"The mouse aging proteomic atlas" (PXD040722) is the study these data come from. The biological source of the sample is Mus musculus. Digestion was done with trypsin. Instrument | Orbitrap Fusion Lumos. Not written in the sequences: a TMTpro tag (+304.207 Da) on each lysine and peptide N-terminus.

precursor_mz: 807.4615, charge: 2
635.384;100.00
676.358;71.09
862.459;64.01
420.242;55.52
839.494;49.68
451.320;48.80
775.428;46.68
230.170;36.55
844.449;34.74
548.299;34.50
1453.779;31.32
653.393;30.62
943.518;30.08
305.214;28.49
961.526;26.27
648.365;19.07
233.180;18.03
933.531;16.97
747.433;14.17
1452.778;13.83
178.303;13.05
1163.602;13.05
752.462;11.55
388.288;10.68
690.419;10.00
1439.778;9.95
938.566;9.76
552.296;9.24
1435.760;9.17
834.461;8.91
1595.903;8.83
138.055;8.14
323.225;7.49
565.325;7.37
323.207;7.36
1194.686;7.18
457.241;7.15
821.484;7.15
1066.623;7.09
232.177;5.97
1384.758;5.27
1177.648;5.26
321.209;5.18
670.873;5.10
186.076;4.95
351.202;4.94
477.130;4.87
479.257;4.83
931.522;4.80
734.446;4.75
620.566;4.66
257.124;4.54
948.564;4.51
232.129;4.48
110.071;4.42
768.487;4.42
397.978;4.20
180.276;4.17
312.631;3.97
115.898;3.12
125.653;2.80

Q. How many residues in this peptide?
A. The peptide has 8 residues.

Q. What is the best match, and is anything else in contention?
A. DQQVSVW[Oxidation]K
Confidence in the match: highly likely

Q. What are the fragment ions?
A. 451.320 is y1, 653.393 is y2, 752.462 is y3, 839.494 is y4, 938.566 is y5, 1066.623 is y6, 1194.686 is y7, 420.242 is b1, 548.299 is b2, 676.358 is b3, 775.428 is b4, 862.459 is b5, 961.526 is b6, 1163.602 is b7, 635.384 is y2-H2O, 821.484 is y4-H2O, 1177.648 is y7-NH3, 844.449 is b5-H2O, 943.518 is b6-H2O, 648.365 is a3, 747.433 is a4, 834.461 is a5, 933.531 is a6, 257.124 is int QQ, 305.214 is tag ion

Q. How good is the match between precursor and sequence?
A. The computed m/z is 807.4608; the error is therefore +0.9 ppm.

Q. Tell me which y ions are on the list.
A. y1, y2, y3, y4, y5, y6 and y7.